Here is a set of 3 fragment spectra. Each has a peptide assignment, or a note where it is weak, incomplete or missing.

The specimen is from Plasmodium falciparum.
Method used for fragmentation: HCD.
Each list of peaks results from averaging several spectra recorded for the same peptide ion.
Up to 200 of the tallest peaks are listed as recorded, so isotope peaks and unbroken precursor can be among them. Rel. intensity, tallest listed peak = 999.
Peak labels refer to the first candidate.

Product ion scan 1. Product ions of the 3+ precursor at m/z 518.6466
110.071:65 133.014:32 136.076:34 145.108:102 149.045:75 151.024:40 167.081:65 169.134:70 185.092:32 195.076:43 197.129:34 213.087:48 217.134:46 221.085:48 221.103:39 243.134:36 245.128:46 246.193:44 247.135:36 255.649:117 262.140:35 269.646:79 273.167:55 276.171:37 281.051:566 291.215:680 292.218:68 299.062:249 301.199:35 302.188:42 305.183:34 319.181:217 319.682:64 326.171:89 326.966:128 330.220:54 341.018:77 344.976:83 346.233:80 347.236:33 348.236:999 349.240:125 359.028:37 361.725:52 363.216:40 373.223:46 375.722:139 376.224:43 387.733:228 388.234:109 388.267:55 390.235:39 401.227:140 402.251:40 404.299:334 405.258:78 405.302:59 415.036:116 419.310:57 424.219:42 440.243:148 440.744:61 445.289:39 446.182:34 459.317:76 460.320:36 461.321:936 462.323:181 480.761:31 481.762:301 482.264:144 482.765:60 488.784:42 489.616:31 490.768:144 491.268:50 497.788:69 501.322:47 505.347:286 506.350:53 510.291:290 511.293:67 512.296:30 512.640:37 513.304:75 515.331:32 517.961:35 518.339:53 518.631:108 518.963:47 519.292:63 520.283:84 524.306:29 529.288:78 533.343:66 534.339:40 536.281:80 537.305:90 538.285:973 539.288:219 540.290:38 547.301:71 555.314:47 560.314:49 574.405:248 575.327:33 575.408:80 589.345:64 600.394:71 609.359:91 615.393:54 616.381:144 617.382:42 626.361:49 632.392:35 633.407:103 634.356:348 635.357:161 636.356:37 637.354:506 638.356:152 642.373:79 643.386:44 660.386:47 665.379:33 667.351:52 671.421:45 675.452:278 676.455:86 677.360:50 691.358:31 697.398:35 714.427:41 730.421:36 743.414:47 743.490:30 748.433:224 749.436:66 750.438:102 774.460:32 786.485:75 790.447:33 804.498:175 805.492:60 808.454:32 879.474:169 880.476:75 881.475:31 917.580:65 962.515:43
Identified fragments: imm(H) at 110.07; intact tag at 145.11; int(IE) at 243.13; b3^2+ at 269.65; b1 at 273.17; y1 at 291.22; y1 13C at 292.22; b4^2+ at 319.18; b4^2+ 13C at 319.68; y2-H2O at 330.22; y2 at 348.24; y2 13C at 349.24; b5^2+ at 375.72; b5^2+ 13C at 376.22; b2 at 401.23; b6^2+ at 440.24; b6^2+ 13C at 440.74; y3 at 461.32; y3 13C at 462.32; b7-H2O^2+ at 481.76; b7-H2O^2+ 13C at 482.26; b7-H2O^2+ 13C2 at 482.77; b7^2+ at 490.77; b7^2+ 13C at 491.27; a3 at 510.29; a3 13C at 511.29; a3 13C2 at 512.30; parent-H2O^3+ at 512.64; b3 at 538.29; b3 13C at 539.29; b3 13C2 at 540.29; y4 at 574.41; y4 13C at 575.41; a4 at 609.36; b4 at 637.35; b4 13C at 638.36; y5 at 675.45; y5 13C at 676.46; b5 at 750.44; y6-H2O at 786.49; y6 at 804.50; y6 13C at 805.49; b6 at 879.47; b6 13C at 880.48; b6 13C2 at 881.48; y7 at 917.58; b7-H2O at 962.52
Best match: (itraq4)-QQHVIETLIGK(itraq4) 99%
Matched intensity: 54%

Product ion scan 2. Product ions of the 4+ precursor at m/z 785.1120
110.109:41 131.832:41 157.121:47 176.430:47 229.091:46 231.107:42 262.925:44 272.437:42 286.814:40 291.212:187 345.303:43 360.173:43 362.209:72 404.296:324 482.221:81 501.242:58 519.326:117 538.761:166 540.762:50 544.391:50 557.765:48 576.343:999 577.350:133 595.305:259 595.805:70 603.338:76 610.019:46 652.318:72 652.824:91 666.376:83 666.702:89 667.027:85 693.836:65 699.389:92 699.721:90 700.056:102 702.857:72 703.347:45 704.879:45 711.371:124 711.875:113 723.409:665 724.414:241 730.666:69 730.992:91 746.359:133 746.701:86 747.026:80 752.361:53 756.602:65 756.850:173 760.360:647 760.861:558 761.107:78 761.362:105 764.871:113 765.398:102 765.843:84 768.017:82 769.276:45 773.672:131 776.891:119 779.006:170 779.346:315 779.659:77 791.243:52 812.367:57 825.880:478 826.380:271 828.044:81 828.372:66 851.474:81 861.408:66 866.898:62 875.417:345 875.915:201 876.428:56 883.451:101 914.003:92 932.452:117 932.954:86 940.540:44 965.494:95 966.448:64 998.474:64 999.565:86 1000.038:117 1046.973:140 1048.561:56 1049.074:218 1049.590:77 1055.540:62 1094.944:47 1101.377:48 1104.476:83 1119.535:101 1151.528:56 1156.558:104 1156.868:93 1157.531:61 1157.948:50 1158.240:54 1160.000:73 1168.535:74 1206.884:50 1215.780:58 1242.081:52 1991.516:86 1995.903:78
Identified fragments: y1 at 291.21; y5^2+ at 362.21; y2 at 404.30; b5^2+ at 482.22; y3 at 519.33; b6^2+ at 538.76; y4 at 576.34; y4 13C at 577.35; b7^2+ at 595.31; b7^2+ 13C at 595.81; b8^2+ at 652.32; b8^2+ 13C at 652.82; b9-H3PO4^2+ at 693.84; y5 at 723.41; y5 13C at 724.41; y6 at 851.47
Best match: (itraq4)-SY(ph)SK(itraq4)ELINT(ph)DMVNNDNQFGDLK(itraq4) 50%; or (itraq4)-SYS(ph)K(itraq4)ELINT(ph)DMVNNDNQFGDLK(itraq4) 25%; or (itraq4)-S(ph)YSK(itraq4)ELINT(ph)DMVNNDNQFGDLK(itraq4) 20%
The doubt is over which residue is modified.

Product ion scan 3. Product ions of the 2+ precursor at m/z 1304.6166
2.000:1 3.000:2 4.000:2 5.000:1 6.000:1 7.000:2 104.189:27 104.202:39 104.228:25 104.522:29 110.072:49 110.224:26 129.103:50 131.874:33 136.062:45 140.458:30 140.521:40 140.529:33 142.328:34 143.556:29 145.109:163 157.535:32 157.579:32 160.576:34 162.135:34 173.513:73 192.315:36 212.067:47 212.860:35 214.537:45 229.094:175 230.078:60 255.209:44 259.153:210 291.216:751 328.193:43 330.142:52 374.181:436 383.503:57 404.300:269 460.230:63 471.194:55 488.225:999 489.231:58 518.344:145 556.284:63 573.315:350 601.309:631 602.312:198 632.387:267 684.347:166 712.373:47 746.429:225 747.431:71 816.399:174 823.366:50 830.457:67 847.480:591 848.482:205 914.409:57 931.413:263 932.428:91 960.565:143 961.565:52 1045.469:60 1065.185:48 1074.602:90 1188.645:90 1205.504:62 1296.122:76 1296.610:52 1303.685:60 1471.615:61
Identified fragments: intact tag at 145.11; int(NN) at 229.09; int(DN) at 230.08; b1 at 259.15; y1 at 291.22; int(TNN) at 330.14; b2 at 374.18; y2 at 404.30; a3 at 460.23; b3-NH3 at 471.19; b3 at 488.23; b3 13C at 489.23; y3 at 518.34; a4 at 573.32; b4 at 601.31; b4 13C at 602.31; y4 at 632.39; b5-H2O at 684.35; y5 at 746.43; y5 13C at 747.43; b6 at 816.40; y6-NH3 at 830.46; y6 at 847.48; y6 13C at 848.48; b7-NH3 at 914.41; y7 at 960.57; y7 13C at 961.57; b8 at 1045.47; y8 at 1074.60; y9 at 1188.65; b9 at 1205.50
Best match: (itraq4)-NDNITNDNC(cam)TNNNITNNNIK(itraq4) 99%
Matched intensity: 79%